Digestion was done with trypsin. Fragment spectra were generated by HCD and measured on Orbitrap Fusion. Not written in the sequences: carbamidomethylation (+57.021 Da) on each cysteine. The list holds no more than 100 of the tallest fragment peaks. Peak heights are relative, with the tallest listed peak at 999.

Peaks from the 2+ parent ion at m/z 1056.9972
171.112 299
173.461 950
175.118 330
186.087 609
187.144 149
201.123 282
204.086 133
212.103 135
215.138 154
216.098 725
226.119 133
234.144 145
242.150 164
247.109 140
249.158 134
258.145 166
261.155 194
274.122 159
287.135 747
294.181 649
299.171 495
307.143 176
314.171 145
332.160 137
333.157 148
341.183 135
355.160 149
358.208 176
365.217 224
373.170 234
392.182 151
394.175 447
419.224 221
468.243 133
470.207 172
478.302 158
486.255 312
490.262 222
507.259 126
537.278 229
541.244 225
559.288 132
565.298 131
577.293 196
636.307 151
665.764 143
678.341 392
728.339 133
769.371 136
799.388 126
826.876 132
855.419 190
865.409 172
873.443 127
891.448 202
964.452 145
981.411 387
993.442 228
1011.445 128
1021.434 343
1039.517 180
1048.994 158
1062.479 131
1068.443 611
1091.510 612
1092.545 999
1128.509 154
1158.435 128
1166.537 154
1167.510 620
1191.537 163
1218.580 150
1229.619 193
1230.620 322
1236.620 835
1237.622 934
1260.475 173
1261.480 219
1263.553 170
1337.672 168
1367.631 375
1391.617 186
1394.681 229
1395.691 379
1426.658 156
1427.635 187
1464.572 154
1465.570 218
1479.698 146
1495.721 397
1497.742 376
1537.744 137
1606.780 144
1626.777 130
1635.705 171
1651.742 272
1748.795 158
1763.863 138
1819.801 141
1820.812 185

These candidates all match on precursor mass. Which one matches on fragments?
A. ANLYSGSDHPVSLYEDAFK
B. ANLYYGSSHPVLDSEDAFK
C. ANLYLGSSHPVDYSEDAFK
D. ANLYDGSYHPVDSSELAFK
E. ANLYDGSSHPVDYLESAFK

D (ANLYDGSYHPVDSSELAFK). b and y ions with a match: 8 for A, 9 for B, 8 for C, 14 for D and 9 for E.

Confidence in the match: firm, 99%
Labelled peaks: b2 at 186.09; y2 at 294.18; b3 at 299.17; y3 at 365.22; y4 at 478.30; y17^2 at 964.45; a9 at 993.44; b9 at 1021.43; y10 at 1092.55; y11 at 1229.62; y13 at 1479.70; b15 at 1635.71; y15 at 1651.74; b16 at 1748.80; b17 at 1819.80; b17 13C at 1820.81
Looks chimeric with: SQAVM[Oxidation]DGFSDSDWEAYCK (2+), giving b2 at 216.10; b3 at 287.14; y2 at 307.14; y3 at 470.21; y4 at 541.24; y10 at 1260.48; y12 at 1464.57